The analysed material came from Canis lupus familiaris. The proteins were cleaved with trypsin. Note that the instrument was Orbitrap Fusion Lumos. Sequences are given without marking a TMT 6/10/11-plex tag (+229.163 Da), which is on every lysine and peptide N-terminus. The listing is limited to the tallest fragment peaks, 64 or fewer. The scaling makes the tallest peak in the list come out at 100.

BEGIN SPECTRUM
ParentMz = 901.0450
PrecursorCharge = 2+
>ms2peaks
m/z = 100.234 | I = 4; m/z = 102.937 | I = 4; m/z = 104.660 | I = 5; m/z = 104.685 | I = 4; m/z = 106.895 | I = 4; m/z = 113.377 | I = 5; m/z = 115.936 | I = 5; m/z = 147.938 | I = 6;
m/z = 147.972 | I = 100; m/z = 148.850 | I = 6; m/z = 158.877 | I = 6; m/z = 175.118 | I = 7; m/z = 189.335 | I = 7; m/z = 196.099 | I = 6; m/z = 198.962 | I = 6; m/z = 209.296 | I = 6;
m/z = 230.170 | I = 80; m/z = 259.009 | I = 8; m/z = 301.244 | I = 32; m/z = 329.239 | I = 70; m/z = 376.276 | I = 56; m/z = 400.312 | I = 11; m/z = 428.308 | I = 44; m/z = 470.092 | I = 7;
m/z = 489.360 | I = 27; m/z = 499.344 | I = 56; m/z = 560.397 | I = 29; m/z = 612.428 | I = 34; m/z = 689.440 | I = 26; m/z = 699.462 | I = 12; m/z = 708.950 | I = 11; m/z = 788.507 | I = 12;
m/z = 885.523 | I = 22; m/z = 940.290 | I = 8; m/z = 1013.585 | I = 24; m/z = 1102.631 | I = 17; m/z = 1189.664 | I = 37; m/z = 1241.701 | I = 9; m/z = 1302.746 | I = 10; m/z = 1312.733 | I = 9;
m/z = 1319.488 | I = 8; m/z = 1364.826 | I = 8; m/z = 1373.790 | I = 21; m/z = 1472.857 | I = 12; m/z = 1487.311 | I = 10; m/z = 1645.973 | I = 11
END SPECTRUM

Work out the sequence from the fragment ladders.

The 2+ precursor ion, m/z 901.0450, has neutral mass 1800.075 Da.

y series | from C-terminus | start H2O + H+ (19.018):
y1 376.276: +357.258 = K(+229.16)
y2 489.360: +113.084 = L/I
y3 560.397: +71.037 = A
y4 689.440: +129.043 = E
y5 788.507: +99.067 = V
y ion 1102.631: +314.124 = a gap that could be Q + W
y ion 1189.664: +87.033 = S
y ion 1302.746: +113.082 = L/I
y ion 1373.790: +71.044 = A
y ion 1472.857: +99.067 = V
Last y -> MH+ (whole peptide): 328.23 = V with the terminal +229.16

Beginning at a proton (1.007), read the b ions from the N-terminus:
b1 329.239: +328.232 = V with the terminal +229.16
b2 428.308: +99.069 = V
b3 499.344: +71.036 = A
b4 612.428: +113.084 = L/I
b5 699.462: +87.034 = S
b ion 885.523: +186.061 = a gap that could be W, or A + D, or E + G
b ion 1013.585: +128.062 = Q
b ion 1241.701: +228.116 = a gap that could be D + L/I, or E + V
b ion 1312.733: +71.032 = A
Interval from the last b ion to the full peptide (MH+ less H2O): 470.34 = a gap that could be K(+229.16) + L/I

These steps get as far as VVALS[186.061]QVEALK, leaving the gaps open. L is written for L/I.

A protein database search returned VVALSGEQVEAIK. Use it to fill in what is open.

186.061 = GE (calculated 186.064)
Calculated mass 1800.076 Da; observed 1800.075 Da.

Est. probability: 99%
Peak identities: 230.170 = intact tag, 301.244 = a1, 329.239 = b1, 376.276 = y1, 400.312 = a2, 428.308 = b2, 489.360 = y2, 499.344 = b3, 560.397 = y3, 612.428 = b4, 689.440 = y4, 699.462 = b5, 788.507 = y5, 885.523 = b7, 1013.585 = b8, 1102.631 = y8, 1189.664 = y9, 1241.701 = b10, 1302.746 = y10, 1312.733 = b11, 1373.790 = y11, 1472.857 = y12